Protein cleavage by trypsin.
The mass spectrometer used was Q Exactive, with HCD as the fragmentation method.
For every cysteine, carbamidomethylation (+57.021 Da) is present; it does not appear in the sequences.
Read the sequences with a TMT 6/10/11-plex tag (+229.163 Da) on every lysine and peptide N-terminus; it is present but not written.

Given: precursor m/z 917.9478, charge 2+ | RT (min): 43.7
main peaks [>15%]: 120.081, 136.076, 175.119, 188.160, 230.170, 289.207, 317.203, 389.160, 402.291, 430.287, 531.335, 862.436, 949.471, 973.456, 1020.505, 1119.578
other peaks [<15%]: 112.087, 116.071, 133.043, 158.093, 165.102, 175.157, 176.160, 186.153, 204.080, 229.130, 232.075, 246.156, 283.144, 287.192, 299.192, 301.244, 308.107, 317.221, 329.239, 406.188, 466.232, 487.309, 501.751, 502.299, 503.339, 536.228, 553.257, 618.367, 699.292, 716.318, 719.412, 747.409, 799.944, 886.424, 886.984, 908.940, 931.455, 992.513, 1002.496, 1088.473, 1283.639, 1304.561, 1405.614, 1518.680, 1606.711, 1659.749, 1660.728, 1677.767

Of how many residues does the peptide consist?
Residues: 14.

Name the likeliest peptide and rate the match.
  SLTSEDSAVYFCAR (99%)

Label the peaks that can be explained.
- y(1), 175.119
- y(2), 246.156
- y(3), 406.188
- y(4), 553.257
- y(5), 716.318
- y(7), 886.424
- y(8), 973.456
- y(11), 1304.561
- y(12), 1405.614
- y(13), 1518.680
- b(1), 317.203
- b(2), 430.287
- b(3), 531.335
- b(4), 618.367
- b(5), 747.409
- b(6), 862.436
- b(7), 949.471
- b(8), 1020.505
- b(9), 1119.578
- y(1)-NH3, 158.093
- y(2)-NH3, 229.130
- y(3)-NH3, 389.160
- y(4)-NH3, 536.228
- y(5)-NH3, 699.292
- b(7)-H2O, 931.455
- b(8)-H2O, 1002.496
- a(1), 289.207
- a(2), 402.291
- a(3), 503.339
- a(5), 719.412
- a(8), 992.513
- precursor-H2O^2, 908.940
- int. CA-CO, 204.080
- int. CA, 232.075
- int. FC, 308.107
- imm R-NH3, 112.087
- imm F, 120.081
- imm C(cam), 133.043
- imm Y, 136.076
- intact tag, 230.170

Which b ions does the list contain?
b1, b2, b3, b4, b5, b6, b7, b8 and b9.

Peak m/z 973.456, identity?
m/z 973.456 = y(8); the last 8 residues (SAVYFCAR), charge 1+.